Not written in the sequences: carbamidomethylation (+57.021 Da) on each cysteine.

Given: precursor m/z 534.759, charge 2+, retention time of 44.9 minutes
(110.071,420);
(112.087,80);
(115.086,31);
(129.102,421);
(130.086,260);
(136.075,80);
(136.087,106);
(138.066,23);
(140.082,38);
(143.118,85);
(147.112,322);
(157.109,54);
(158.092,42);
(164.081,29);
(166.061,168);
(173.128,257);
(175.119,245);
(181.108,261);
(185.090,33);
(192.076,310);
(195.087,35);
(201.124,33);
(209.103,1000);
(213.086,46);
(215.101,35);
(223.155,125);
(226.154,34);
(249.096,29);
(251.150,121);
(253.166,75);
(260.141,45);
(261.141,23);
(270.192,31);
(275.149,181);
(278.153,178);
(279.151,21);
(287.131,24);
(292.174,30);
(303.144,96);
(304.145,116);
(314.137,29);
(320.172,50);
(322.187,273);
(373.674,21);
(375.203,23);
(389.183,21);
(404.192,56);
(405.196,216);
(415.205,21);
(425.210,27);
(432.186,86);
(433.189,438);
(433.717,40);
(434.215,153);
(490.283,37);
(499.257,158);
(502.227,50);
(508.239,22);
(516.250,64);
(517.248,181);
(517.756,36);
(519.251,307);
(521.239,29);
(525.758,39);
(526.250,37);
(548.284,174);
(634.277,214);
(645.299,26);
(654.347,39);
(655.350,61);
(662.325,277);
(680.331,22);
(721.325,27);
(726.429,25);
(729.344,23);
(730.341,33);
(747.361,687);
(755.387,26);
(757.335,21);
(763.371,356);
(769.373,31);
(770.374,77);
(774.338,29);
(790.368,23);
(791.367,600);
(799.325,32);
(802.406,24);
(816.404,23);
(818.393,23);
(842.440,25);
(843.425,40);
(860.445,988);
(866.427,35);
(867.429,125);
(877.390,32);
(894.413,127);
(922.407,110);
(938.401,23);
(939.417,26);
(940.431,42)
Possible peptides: {"IRYDNEMK": 0.98}
Mods: none | Formula: C45H73N13O15S | Calculated mass: 1067.5070 Da | Intensity explained: 27% | Species: Mus musculus
Annotation: imm R-NH3 at 112.087 | y1-H2O at 129.102 | y1-NH3 at 130.086 | imm Y at 136.075 | y1 at 147.112 | b2-NH3 at 253.166 | y2-H2O at 260.141 | b2 at 270.192 | y2 at 278.153 | y3-H2O at 389.183 | y4 at 521.239 | p-H2O 2+ at 525.758 | p-NH3 2+ at 526.250 | b4 at 548.284 | b5-NH3 at 645.299 | b5 at 662.325 | a6 at 763.371 | b6-NH3 at 774.338 | b6 at 791.367 | y6 at 799.325 | a7 at 894.413 | b7 at 922.407 | y7-NH3 at 938.401

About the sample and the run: The sample was sourced from Mus musculus. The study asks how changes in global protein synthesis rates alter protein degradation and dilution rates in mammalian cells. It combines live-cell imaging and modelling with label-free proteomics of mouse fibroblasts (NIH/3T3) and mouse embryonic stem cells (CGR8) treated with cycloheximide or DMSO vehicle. Digestion: trypsin. The measurements used Orbitrap Exploris 480 as the mass spectrometer and HCD for fragmentation.